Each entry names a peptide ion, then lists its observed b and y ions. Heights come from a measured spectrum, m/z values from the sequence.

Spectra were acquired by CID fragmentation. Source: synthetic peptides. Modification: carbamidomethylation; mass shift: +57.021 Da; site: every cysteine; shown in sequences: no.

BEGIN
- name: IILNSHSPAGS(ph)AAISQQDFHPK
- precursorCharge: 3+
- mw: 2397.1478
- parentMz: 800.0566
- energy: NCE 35
m/z | Intensity (%) | ion
227.175 | 2 | b2
244.166 | 20 | y2
322.164 | 2 | y5 2+
340.259 | 5 | b3
381.224 | 17 | y3
383.216 | 3 | b7 2+
386.193 | 4 | y6 2+
431.743 | 6 | b8 2+
450.222 | 4 | y7 2+
454.302 | 7 | b4
467.261 | 7 | b9 2+
493.738 | 38 | y8 2+
495.772 | 4 | b10 2+
528.293 | 22 | y4
541.334 | 9 | b5
550.280 | 36 | y9 2+
579.271 | 5 | b11 2+
585.799 | 11 | y10 2+
614.790 | 10 | b12 2+
621.317 | 14 | y11 2+
643.320 | 37 | y5
650.308 | 27 | b13 2+
678.393 | 14 | b6
704.816 | 8 | y12 2+
706.850 | 12 | b14 2+
750.366 | 5 | b15 2+
765.425 | 27 | b7
771.378 | 45 | y6
814.396 | 2 | b16 2+
817.372 | 11 | y15 2+
860.888 | 13 | y16 2+
862.478 | 12 | b8
878.425 | 9 | b17 2+
899.437 | 18 | y7
929.418 | 12 | y17 2+
933.515 | 15 | b9
935.938 | 14 | b18 2+
972.934 | 15 | y18 2+
986.469 | 100 | y8
990.537 | 8 | b10
1009.473 | 7 | b19 2+
1029.955 | 56 | y19 2+
1078.002 | 66 | b20 2+
1086.497 | 37 | y20 2+
1099.553 | 23 | y9
1126.528 | 1 | b21 2+
1143.039 | 1 | y21 2+
1157.535 | 6 | b11
1170.590 | 8 | y10
1228.572 | 3 | b12
1241.627 | 5 | y11
1299.609 | 11 | b13
1412.693 | 12 | b14
1499.725 | 2 | b15
END

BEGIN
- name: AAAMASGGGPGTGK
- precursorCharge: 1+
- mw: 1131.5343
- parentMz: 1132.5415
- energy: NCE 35
m/z | Intensity (%) | ion
459.256 | 73 | y5
516.278 | 40 | y6
573.299 | 30 | y7
617.271 | 3 | b8
630.321 | 75 | y8
674.293 | 5 | b9
717.353 | 100 | y9
788.390 | 50 | y10
919.430 | 63 | y11
929.415 | 26 | b12
986.436 | 12 | b13
990.467 | 45 | y12
1061.504 | 14 | y13
END

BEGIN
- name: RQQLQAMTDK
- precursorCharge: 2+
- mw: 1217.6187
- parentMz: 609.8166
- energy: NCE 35
m/z | Intensity (%) | ion
262.140 | 21 | y2
285.167 | 4 | b2
327.688 | 6 | b5 2+
347.165 | 2 | y6 2+
363.187 | 48 | y3
413.226 | 12 | b3
428.727 | 2 | b7 2+
479.250 | 10 | b8 2+
494.228 | 27 | y4
526.310 | 23 | b4
531.766 | 4 | y9 2+
536.764 | 12 | b9 2+
565.265 | 40 | y5
654.368 | 58 | b5
693.324 | 8 | y6
725.405 | 65 | b6
806.408 | 8 | y7
856.446 | 92 | b7
934.466 | 4 | y8
957.493 | 52 | b8
1062.525 | 8 | y9
1072.520 | 100 | b9
END

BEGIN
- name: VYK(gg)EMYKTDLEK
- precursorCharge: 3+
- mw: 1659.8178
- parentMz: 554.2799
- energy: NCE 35
m/z | Intensity (%) | ion
263.139 | 7 | b2
276.155 | 1 | y2
367.208 | 2 | y6 2+
389.239 | 10 | y3
448.740 | 3 | y7 2+
504.266 | 4 | y4
505.277 | 11 | b3
514.260 | 12 | y8 2+
528.763 | 2 | b7 2+
579.287 | 8 | b8 2+
605.314 | 8 | y5
634.320 | 3 | b4
636.800 | 7 | b9 2+
693.342 | 1 | b10 2+
699.850 | 100 | y10 2+
733.409 | 2 | y6
757.863 | 4 | b11 2+
765.360 | 3 | b5
781.382 | 62 | y11 2+
896.472 | 2 | y7
928.423 | 3 | b6
END

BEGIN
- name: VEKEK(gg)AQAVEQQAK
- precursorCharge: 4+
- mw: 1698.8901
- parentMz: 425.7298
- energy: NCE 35
m/z | Intensity (%) | ion
218.150 | 2 | y2
229.118 | 3 | b2
302.158 | 3 | y5 2+
333.514 | 5 | b8 3+
346.208 | 3 | y3
351.693 | 12 | y6 2+
357.213 | 100 | b3
366.536 | 43 | b9 3+
387.211 | 1 | y7 2+
400.219 | 3 | b6 2+
409.551 | 15 | b10 3+
452.237 | 4 | b11 3+
464.248 | 3 | b7 2+
474.267 | 12 | y4
491.267 | 6 | y12 3+
494.923 | 3 | b12 3+
499.767 | 48 | b8 2+
518.602 | 2 | b13 3+
549.301 | 13 | b9 2+
603.310 | 45 | y5
613.822 | 3 | b10 2+
702.378 | 1 | y6
END

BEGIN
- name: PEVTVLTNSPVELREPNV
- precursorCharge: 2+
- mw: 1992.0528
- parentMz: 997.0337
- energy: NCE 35
m/z | Intensity (%) | ion
326.171 | 12 | b3
329.182 | 7 | y3
427.219 | 6 | b4
458.225 | 6 | y4
526.287 | 12 | b5
526.790 | 3 | y9 2+
614.326 | 81 | y5
627.328 | 2 | y11 2+
639.371 | 26 | b6
727.410 | 56 | y6
740.419 | 9 | b7
768.425 | 3 | b14 2+
783.928 | 1 | y14 2+
832.946 | 10 | b15 2+
834.452 | 2 | y15 2+
854.462 | 16 | b8
856.452 | 49 | y7
881.473 | 5 | b16 2+
883.986 | 2 | y16 2+
938.494 | 22 | b17 2+
941.494 | 35 | b9
948.507 | 14 | y17 2+
955.521 | 6 | y8
1038.547 | 2 | b10
1052.573 | 100 | y9
1137.615 | 20 | b11
1139.605 | 81 | y10
1253.648 | 59 | y11
1266.658 | 21 | b12
1354.696 | 94 | y12
1379.742 | 34 | b13
1467.780 | 69 | y13
1535.843 | 26 | b14
1566.849 | 11 | y14
1664.885 | 38 | b15
1667.896 | 10 | y15
1766.965 | 2 | y16
END

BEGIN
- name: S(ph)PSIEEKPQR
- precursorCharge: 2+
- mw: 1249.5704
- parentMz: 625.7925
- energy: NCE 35
m/z | Intensity (%) | ion
393.709 | 1 | y6 2+
400.230 | 11 | y3
450.251 | 5 | y7 2+
493.767 | 100 | y8 2+
528.325 | 8 | y4
538.737 | 1 | b9 2+
542.293 | 86 | y9 2+
594.217 | 7 | b5
657.368 | 6 | y5
723.260 | 2 | b6
786.410 | 11 | y6
851.355 | 2 | b7
899.495 | 4 | y7
END

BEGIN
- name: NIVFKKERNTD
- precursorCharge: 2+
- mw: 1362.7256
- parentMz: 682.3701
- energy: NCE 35
m/z | Intensity (%) | ion
228.134 | 7 | b2
327.203 | 16 | b3
445.738 | 3 | y7 2+
474.271 | 5 | b4
505.237 | 11 | y4
508.306 | 10 | b8 2+
519.272 | 16 | y8 2+
565.327 | 8 | b9 2+
568.807 | 42 | y9 2+
602.366 | 6 | b5
615.851 | 34 | b10 2+
625.349 | 100 | y10 2+
634.279 | 29 | y5
730.461 | 2 | b6
762.374 | 30 | y6
859.504 | 5 | b7
890.469 | 22 | y7
1015.605 | 2 | b8
1037.537 | 25 | y8
1136.606 | 10 | y9
END

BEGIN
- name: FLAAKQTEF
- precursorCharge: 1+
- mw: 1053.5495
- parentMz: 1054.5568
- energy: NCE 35
m/z | Intensity (%) | ion
332.197 | 4 | b3
403.234 | 7 | b4
531.329 | 10 | b5
652.330 | 16 | y5
659.388 | 38 | b6
723.367 | 13 | y6
760.435 | 26 | b7
794.404 | 15 | y7
889.478 | 100 | b8
907.488 | 4 | y8
END

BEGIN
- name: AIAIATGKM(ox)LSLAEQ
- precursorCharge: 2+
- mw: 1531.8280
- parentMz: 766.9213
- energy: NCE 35
m/z | Intensity (%) | ion
256.166 | 3 | b3
276.119 | 13 | y2
347.156 | 32 | y3
369.250 | 4 | b4
440.287 | 4 | b5
460.240 | 13 | y4
493.789 | 2 | b10 2+
537.305 | 3 | b11 2+
541.334 | 7 | b6
547.272 | 22 | y5
593.847 | 14 | b12 2+
598.356 | 2 | b7
629.365 | 52 | b13 2+
639.342 | 5 | y12 2+
660.356 | 6 | y6
674.861 | 3 | y13 2+
693.887 | 93 | b14 2+
726.451 | 10 | b8
731.403 | 2 | y14 2+
807.392 | 3 | y7
873.486 | 5 | b9
935.487 | 4 | y8
986.570 | 47 | b10
992.508 | 9 | y9
1073.602 | 34 | b11
1093.556 | 8 | y10
1164.593 | 7 | y11
1186.686 | 100 | b12
1257.724 | 62 | b13
1386.766 | 26 | b14
END

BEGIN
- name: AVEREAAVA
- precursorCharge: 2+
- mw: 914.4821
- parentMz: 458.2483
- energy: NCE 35
m/z | Intensity (%) | ion
171.113 | 2 | b2
189.123 | 5 | y2
260.160 | 2 | y3
364.190 | 9 | b7 2+
413.725 | 100 | b8 2+
656.336 | 5 | b6
727.373 | 26 | b7
745.384 | 3 | y7
826.442 | 4 | b8
END

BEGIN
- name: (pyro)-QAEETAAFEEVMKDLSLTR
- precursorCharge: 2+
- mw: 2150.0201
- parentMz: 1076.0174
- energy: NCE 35
m/z | Intensity (%) | ion
312.119 | 4 | b3
389.251 | 3 | y3
441.162 | 5 | b4
476.283 | 14 | y4
531.802 | 1 | y9 2+
542.209 | 17 | b5
589.367 | 65 | y5
596.324 | 17 | y10 2+
613.246 | 27 | b6
660.845 | 4 | y11 2+
684.284 | 48 | b7
704.394 | 51 | y6
734.379 | 19 | y12 2+
769.898 | 24 | y13 2+
781.838 | 1 | b14 2+
805.416 | 20 | y14 2+
831.352 | 16 | b8
832.489 | 51 | y7
838.380 | 1 | b15 2+
855.940 | 35 | y15 2+
881.896 | 2 | b16 2+
920.461 | 17 | y16 2+
938.438 | 2 | b17 2+
960.395 | 8 | b9
963.529 | 100 | y8
984.983 | 7 | y17 2+
988.961 | 2 | b18 2+
1020.501 | 4 | y18 2+
1062.598 | 40 | y9
1089.437 | 6 | b10
1188.505 | 8 | b11
1191.640 | 71 | y10
1319.546 | 2 | b12
1320.683 | 85 | y11
1467.751 | 90 | y12
1538.788 | 54 | y13
1562.668 | 36 | b14
1609.825 | 19 | y14
1675.752 | 6 | b15
1710.873 | 5 | y15
1762.784 | 1 | b16
1976.916 | 2 | b18
END

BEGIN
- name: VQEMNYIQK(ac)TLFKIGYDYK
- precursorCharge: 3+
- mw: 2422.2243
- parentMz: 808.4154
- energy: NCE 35
m/z | Intensity (%) | ion
310.176 | 4 | y2
357.177 | 3 | b3
488.217 | 1 | b4
573.813 | 1 | y9 2+
624.337 | 1 | y10 2+
645.288 | 2 | y5
695.855 | 1 | b11 2+
709.390 | 3 | y11 2+
758.372 | 1 | y6
765.324 | 2 | b6
769.390 | 9 | b12 2+
773.419 | 6 | y12 2+
829.961 | 9 | y13 2+
889.979 | 1 | b14 2+
911.493 | 6 | y14 2+
968.514 | 13 | y15 2+
1000.021 | 1 | b16 2+
1034.035 | 23 | y16 2+
1057.535 | 5 | b17 2+
1098.556 | 100 | y17 2+
1162.585 | 2 | y18 2+
END

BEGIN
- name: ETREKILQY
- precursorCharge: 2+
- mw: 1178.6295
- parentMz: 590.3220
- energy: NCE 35
m/z | Intensity (%) | ion
182.081 | 10 | y1
258.624 | 3 | b4 2+
310.140 | 11 | y2
379.214 | 5 | b6 2+
387.199 | 4 | b3
423.224 | 5 | y3
435.756 | 8 | b7 2+
475.277 | 11 | y7 2+
499.785 | 100 | b8 2+
516.241 | 7 | b4
525.801 | 75 | y8 2+
536.308 | 8 | y4
644.336 | 7 | b5
664.403 | 1 | y5
757.420 | 19 | b6
793.445 | 5 | y6
870.504 | 36 | b7
998.563 | 19 | b8
END